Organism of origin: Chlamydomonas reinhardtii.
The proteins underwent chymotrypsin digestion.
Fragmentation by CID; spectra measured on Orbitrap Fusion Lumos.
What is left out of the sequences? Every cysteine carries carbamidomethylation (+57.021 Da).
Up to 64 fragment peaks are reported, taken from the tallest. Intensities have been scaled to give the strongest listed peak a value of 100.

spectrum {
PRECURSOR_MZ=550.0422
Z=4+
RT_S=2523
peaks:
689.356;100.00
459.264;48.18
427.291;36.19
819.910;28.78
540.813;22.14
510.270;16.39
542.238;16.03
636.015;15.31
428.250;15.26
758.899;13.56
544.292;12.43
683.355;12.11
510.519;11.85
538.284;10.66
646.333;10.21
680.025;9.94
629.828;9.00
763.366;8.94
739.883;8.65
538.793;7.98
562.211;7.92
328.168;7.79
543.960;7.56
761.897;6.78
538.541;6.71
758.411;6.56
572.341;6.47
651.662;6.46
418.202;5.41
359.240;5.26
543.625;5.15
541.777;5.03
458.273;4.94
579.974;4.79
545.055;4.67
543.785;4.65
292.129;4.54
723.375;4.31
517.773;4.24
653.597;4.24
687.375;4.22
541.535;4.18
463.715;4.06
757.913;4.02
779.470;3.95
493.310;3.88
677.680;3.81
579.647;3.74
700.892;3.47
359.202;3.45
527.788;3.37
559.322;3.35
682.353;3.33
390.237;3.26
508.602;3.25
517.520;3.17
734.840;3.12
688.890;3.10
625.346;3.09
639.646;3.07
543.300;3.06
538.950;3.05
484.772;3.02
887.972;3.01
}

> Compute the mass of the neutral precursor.
2196.140 Da, which is the difference m/z − 1.00728 multiplied by 4.

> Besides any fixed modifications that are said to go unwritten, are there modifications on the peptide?
No, nothing to report.

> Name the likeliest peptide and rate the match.
YQKYVDEQSKQQIKDALL [0.99]

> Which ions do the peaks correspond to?
y_10++ 572.341
y_12++ 700.892
y_13++ 758.411
y_16+++ 636.015
b_2+ 292.129
b_5+ 682.353
b_7++ 463.715
b_12++ 763.366
b_13++ 819.910
b_16+++ 651.662
b_17+++ 689.356
internal IKDA 428.250

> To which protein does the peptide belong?
Small ribosomal subunit protein uS9c (CHLRE_13g573351v5, A8HSU7), residues 92 to 109.

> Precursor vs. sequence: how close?
The theoretical value, m/z 550.0429, yields a relative error of -1.3 ppm.

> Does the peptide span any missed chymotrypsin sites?
3 found, after Y1, Y4 and L17.

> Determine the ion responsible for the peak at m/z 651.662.
The peak at m/z 651.662 is the ion b_16+++, which here means the first 16 residues (YQKYVDEQSKQQIKDA), charge 3+.